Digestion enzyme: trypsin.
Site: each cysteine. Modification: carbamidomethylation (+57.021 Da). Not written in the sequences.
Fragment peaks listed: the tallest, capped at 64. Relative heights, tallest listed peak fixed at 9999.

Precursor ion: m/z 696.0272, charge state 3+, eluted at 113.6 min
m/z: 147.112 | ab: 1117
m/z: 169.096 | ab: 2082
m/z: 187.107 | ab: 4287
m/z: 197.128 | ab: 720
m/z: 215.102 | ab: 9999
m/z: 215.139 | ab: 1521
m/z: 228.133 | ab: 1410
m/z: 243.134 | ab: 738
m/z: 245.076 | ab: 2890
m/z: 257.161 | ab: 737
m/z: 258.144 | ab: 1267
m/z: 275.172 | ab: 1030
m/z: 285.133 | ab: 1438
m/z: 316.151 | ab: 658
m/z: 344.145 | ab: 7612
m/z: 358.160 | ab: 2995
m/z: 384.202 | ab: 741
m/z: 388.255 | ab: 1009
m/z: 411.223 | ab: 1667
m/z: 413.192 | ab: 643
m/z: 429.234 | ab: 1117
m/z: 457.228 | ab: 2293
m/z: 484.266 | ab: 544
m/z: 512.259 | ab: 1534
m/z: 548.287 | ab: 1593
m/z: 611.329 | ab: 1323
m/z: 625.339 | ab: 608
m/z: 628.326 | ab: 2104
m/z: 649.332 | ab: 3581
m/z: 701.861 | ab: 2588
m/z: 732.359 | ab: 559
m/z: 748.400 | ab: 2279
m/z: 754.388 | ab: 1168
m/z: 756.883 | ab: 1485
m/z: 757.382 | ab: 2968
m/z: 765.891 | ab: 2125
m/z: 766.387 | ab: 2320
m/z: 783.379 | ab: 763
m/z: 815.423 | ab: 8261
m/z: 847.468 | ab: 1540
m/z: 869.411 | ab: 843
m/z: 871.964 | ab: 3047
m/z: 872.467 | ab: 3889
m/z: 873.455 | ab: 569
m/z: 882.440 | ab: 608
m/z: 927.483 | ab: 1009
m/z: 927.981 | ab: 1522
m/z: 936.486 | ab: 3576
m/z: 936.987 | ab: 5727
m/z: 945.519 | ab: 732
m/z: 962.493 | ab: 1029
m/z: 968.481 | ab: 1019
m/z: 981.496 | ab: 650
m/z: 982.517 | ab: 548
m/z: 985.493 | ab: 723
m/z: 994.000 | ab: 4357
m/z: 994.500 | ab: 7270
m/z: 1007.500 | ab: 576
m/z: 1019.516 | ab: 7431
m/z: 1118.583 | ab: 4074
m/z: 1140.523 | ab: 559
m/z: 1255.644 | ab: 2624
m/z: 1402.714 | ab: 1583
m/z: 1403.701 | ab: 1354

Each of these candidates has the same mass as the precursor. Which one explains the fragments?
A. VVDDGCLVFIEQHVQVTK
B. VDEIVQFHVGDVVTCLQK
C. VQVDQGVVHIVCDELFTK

B, sequence VDEIVQFHVGDVVTCLQK. The counts of b and y ions that match are 2 for A, 23 for B and 4 for C.

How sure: 0.99
Ions assigned: 147.112 [y1], 275.172 [y2], 388.255 [y3], 548.287 [y4], 649.332 [y5], 748.400 [y6], 847.468 [y7], 962.493 [y8], 1019.516 [y9], 1118.583 [y10], 1255.644 [y11], 628.326 [y11++], 1402.714 [y12], 701.861 [y12++], 765.891 [y13++], 815.423 [y14++], 871.964 [y15++], 936.486 [y16++], 994.000 [y17++], 215.102 [b2], 344.145 [b3], 457.228 [b4], 968.481 [b8], 257.161 [y2-H2O], 258.144 [y2-NH3], 756.883 [y13-H2O++], 757.382 [y13-NH3++], 927.483 [y16-H2O++], 927.981 [y16-NH3++], 985.493 [y17-NH3++], 187.107 [a2], 316.151 [a3], 429.234 [a4], 215.139 [int(EI-CO)], 228.133 [int(VQ)], 243.134 [int(EI)], 245.076 [int(DE)], 285.133 [int(FH)], 358.160 [int(DEI)], 384.202 [int(FHV)], 413.192 [int(QFH)], 512.259 [int(VQFH)], 766.387 [y13++ M+1], 872.467 [y15++ M+1], 936.987 [y16++ M+1], 994.500 [y17++ M+1]